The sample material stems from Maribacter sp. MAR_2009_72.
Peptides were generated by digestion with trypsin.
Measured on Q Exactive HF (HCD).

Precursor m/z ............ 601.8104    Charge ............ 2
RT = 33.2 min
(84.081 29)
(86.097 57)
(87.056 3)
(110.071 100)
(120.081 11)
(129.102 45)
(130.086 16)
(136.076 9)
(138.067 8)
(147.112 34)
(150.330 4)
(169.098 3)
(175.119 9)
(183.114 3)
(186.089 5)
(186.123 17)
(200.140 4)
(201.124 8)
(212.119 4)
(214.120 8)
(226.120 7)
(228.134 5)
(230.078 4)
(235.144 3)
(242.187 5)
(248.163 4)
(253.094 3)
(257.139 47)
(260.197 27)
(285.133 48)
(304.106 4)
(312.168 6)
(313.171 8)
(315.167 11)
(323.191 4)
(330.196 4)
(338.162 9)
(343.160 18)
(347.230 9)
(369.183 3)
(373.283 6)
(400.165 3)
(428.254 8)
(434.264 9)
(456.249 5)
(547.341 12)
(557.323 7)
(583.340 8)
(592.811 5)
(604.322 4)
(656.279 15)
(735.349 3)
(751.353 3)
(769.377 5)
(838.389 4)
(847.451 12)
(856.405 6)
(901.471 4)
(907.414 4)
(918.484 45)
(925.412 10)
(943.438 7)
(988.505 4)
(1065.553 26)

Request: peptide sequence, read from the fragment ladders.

Neutral mass 1201.606 Da (precursor m/z 601.8104, 2+).

y series, read from the C-terminus, beginning at water plus a proton (19.018):
y1 147.112: +128.094 = K
y2 260.197: +113.085 = L/I
y3 347.230: +87.033 = S
y4 434.264: +87.034 = S
y5 547.341: +113.077 = L/I
y? 847.451: +300.110 = tentatively H + Y, or N + W, order unknown
y? 918.484: +71.033 = A
y? 1065.553: +147.069 = F
Mass difference, last y ion to MH+: 137.06 = H

b series, read from the N-terminus, starting from a proton (1.007):
b2 285.133: +284.126 = tentatively F + H, order unknown
b? 656.279: +371.146 = unidentified residues
b? 769.377: +113.098 = L/I
b? 856.405: +87.028 = S
b? 943.438: +87.033 = S
MH+ - H2O - last b ion: 241.16 = tentatively K + L/I, order unknown

Result: HFA{300.110}LSSLK, incomplete where a mass is shown. Read L as L or I.

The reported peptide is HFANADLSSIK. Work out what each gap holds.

300.110: NAD, 300.107 by calculation
The peptide's calculated mass is 1201.609 Da.

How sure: high, 99%
Peak annotations: 147.112 is y1, 260.197 is y2, 347.230 is y3, 434.264 is y4, 547.341 is y5, 847.451 is y8, 918.484 is y9, 1065.553 is y10, 285.133 is b2, 656.279 is b6, 769.377 is b7, 856.405 is b8, 943.438 is b9, 129.102 is y1-H2O, 130.086 is y1-NH3, 242.187 is y2-H2O, 330.196 is y3-NH3, 901.471 is y9-NH3, 338.162 is b3-H2O, 751.353 is b7-H2O, 838.389 is b8-H2O, 925.412 is b9-H2O, 257.139 is a2, 592.811 is prec-H2O++, 183.114 is internal-LS-H2O, 186.089 is internal-AN, 201.124 is internal-LS, 84.081 is imm(K-NH3), 86.097 is imm(L/I), 87.056 is imm(N), 110.071 is imm(H), 120.081 is imm(F)